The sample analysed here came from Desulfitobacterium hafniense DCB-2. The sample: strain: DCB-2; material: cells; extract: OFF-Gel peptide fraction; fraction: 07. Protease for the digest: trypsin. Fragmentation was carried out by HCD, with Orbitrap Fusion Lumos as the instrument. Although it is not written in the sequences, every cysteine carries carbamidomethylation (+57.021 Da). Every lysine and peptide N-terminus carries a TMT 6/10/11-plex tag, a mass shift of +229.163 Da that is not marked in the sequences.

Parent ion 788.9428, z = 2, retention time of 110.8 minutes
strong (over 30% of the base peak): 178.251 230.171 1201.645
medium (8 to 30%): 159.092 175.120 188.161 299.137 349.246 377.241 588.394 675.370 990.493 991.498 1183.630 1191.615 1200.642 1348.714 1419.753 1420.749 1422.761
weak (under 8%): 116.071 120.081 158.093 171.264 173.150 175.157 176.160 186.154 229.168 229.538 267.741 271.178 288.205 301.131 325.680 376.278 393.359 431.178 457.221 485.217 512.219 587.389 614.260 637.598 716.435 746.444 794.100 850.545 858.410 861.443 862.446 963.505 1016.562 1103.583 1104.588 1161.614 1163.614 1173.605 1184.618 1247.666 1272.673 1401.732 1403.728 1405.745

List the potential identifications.
1. FPSNWELSVLR	99%

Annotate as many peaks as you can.
imm F = 120.081 | y1-17 = 158.093 | imm W = 159.092 | y1 = 175.120 | whole tag = 230.171 | y2-17 = 271.178 | y2 = 288.205 | internal-PSN = 299.137 | a1 = 349.246 | b1 = 377.241 | internal-PSNW = 485.217 | y5 = 587.389 | internal-PSNWE = 614.260 | b4 = 675.370 | y6 = 716.435 | b5 = 861.443 | b5 iso1 = 862.446 | b6 = 990.493 | b6 iso1 = 991.498 | y8 = 1016.562 | b7 = 1103.583 | b7 iso1 = 1104.588 | y10 = 1200.642

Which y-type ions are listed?
y1, y2, y5, y6, y8 and y10.

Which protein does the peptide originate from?
OmpA/MotB domain protein (Dhaf_4200, B8FTW5), residues 192 to 202.